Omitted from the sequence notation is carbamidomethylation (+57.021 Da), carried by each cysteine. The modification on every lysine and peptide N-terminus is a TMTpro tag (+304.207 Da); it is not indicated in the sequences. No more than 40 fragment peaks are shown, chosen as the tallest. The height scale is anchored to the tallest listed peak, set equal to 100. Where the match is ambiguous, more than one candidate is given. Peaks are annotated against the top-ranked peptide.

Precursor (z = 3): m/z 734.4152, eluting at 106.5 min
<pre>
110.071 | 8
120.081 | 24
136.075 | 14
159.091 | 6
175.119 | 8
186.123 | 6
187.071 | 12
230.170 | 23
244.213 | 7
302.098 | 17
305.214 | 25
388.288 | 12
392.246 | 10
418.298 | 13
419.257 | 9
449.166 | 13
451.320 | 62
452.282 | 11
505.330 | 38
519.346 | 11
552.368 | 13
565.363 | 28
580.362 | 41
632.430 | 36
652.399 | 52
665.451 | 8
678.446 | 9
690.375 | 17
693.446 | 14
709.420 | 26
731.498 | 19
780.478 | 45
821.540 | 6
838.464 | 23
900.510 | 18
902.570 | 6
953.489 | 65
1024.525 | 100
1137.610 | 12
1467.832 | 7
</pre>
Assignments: {"451.320": "y1 +K", "580.362": "y2 +E", "693.446": "y3 +I", "780.478": "y4 +S", "392.246": "b1 +S", "505.330": "b2 +I", "652.399": "b3 +F", "709.420": "b4 +G", "838.464": "b5 +E", "953.489": "b6 +D", "1024.525": "b7 +A", "1137.610": "b8 +L", "187.071": "GE internal", "302.098": "GED internal", "449.166": "FGED internal", "120.081": "imm F", "305.214": "whole tag"}
Putative peptide: SIFGEDALANVSIEK
Confidence in the match: confident
Formula: C86[13C]14H163N19[15N]4O31
Theoretical neutral mass: 2200.2236 Da
Mass error: +0.1 ppm
Backbone bonds with an ion: 12 of 14
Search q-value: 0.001
Source protein: Coatomer subunit beta (Copb1, Q9JIF7)
Position in protein: 899-913
Precursor neutral mass: 2200.224 Da

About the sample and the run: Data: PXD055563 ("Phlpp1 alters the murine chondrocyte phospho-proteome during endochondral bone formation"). The sample was taken from Mus musculus. Digestion protease: trypsin. Recorded on Orbitrap Fusion Lumos.